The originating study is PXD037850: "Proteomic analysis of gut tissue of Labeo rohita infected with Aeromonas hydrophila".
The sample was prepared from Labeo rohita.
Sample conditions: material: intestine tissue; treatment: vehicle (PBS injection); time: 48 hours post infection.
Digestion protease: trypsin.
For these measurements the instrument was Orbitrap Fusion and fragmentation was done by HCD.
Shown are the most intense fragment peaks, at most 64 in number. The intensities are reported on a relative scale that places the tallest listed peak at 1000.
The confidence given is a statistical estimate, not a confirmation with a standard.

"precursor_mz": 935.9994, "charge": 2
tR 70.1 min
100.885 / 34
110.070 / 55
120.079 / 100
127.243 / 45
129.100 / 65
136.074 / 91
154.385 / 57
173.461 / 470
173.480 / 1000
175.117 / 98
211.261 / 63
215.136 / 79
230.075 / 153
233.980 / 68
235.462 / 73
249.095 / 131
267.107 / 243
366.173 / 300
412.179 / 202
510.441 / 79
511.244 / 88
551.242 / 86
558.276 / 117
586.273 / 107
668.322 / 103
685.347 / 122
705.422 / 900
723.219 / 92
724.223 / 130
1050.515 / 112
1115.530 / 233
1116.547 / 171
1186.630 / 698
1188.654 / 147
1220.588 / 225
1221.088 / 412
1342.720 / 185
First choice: DNLSVGVPATPDPPAPVPK - 90%
Precursor mass error: +0.3 ppm; Explained intensity: 36%; From protein: Hematological and neurological expressed 1 (ROHU_029258, A0A498M580); Position in protein: 120-138; Order taken from the database: D1-N2, L3-V5, P8-D12, P13-K19
Labelled peaks: 129.100 is y1-H2O; 230.075 is b2; 412.179 is b4-H2O; 511.244 is b5-H2O; 586.273 is b6; 668.322 is b7-NH3; 685.347 is b7; 705.422 is y7; 1186.630 is y12; 1342.720 is y14